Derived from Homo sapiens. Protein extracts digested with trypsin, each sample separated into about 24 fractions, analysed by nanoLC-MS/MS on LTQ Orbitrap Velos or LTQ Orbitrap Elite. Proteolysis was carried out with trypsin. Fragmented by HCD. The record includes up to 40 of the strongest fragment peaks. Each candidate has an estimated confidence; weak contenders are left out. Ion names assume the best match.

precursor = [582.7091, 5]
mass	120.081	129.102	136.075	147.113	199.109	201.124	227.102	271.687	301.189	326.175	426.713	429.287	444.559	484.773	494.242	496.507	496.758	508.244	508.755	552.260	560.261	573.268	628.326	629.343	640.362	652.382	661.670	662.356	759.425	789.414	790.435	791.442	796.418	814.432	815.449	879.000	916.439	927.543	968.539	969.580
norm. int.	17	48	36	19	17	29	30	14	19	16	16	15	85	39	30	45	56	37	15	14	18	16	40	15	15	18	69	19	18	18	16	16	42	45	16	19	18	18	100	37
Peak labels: y1-H2O = 129.102; y1 = 147.113; b4-NH3 2+ = 199.109; y5 2+ = 271.687; y3 = 301.189; y4 = 429.287; y9 2+ = 484.773; b6 = 628.326; y6-NH3 = 640.362; y18 3+ = 661.670; b8-H2O = 796.418; b8 = 814.432; y9 = 968.539
Best candidate: LKGDVDVSLPEVEGEM(ox)KVPDVDIKGPK (90%)
Chemical formula: C127H213N31O44S
Error: -0.4 ppm
Protein match: Neuroblast differentiation-associated protein AHNAK (AHNAK, Q09666)
Residues: 1337-1363
Organism: Homo sapiens
Order taken from the database: L1-D6, V7-S8, P10-V18, P19-D22, G25-P26